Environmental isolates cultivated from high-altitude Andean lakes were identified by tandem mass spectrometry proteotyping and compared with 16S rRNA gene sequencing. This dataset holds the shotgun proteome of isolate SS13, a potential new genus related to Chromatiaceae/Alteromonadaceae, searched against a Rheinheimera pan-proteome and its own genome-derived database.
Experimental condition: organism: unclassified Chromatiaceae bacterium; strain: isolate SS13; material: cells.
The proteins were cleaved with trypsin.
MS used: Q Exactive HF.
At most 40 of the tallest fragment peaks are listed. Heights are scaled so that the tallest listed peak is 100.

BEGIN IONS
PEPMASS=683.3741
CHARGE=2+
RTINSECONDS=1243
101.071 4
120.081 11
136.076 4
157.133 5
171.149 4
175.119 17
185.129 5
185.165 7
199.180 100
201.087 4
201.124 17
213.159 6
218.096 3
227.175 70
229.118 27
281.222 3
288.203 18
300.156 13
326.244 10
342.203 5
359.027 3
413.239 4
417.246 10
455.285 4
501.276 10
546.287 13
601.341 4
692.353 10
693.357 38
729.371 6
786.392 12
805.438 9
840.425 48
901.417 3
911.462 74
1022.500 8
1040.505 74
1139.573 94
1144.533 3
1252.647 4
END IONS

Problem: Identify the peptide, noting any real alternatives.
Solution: {"LIVEAFFEEIR": 0.99}

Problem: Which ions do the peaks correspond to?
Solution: 175.119: y1; 288.203: y2; 417.246: y3; 546.287: y4; 693.357: y5; 840.425: y6; 911.462: y7; 1040.505: y8; 1139.573: y9; 1252.647: y10; 227.175: b2; 326.244: b3; 455.285: b4; 1022.500: y8-H2O; 199.180: a2; 185.165: int(IV-CO); 201.087: int(EA); 201.124: int(VE-CO); 213.159: int(IV); 229.118: int(VE); 300.156: int(VEA); 342.203: int(IVE); 413.239: int(IVEA); 120.081: imm F

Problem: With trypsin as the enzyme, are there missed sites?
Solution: Missed cleavages: none.

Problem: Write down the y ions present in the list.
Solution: y1, y2, y3, y4, y5, y6, y7, y8, y9 and y10.

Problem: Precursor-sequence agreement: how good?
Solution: Against the calculated m/z of 683.3743, the error is -0.3 ppm.